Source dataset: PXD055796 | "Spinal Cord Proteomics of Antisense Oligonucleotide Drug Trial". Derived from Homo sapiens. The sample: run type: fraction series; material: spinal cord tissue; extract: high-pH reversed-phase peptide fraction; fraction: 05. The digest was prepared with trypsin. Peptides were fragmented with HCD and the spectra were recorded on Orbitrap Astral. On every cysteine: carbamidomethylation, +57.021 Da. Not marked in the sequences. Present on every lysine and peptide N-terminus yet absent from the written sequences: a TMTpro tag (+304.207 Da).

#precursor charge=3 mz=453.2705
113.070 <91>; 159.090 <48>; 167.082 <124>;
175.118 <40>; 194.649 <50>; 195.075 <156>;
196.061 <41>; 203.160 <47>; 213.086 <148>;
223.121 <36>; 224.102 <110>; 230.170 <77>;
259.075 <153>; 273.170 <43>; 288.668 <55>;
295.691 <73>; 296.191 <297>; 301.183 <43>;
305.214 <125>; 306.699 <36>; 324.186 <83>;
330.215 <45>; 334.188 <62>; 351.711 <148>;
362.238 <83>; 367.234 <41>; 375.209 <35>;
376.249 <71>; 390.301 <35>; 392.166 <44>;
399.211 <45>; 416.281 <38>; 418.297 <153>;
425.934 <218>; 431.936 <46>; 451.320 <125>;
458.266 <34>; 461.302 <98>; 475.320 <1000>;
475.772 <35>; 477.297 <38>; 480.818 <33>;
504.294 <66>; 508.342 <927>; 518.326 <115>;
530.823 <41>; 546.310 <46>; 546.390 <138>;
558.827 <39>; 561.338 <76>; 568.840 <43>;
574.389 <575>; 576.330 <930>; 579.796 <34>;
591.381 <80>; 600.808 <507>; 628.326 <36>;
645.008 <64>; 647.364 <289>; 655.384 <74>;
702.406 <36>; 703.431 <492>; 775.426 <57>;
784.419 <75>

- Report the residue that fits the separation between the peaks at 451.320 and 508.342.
  gap=57.022; residue=glycine (G); residue mass=57.021

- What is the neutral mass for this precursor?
  Mass (neutral) 1356.790 Da, computed as (m/z − 1.00728) × 3.

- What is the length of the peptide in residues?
  A total of 7 residues.

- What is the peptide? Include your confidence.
  LGVEM(+15.99)GK [near certain]

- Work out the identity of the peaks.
  451.320 y1, 508.342 y2, 784.419 y4, 418.297 b1, 475.320 b2, 574.389 b3, 703.431 b4, 591.381 y3-CH4SO, 390.301 a1, 546.390 a3, 431.936 precursor-CH4SO+++, 305.214 tag ion

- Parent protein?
  Phosphoribosyl pyrophosphate synthase-associated protein 2 (PRPSAP2, O60256), residues 42 to 48.

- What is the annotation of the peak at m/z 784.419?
  The peak at m/z 784.419 is the ion y4, which here means the last 4 residues (EMGK), charge 1+.

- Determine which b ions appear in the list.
  b1, b2, b3 and b4.

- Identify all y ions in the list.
  y1, y2 and y4.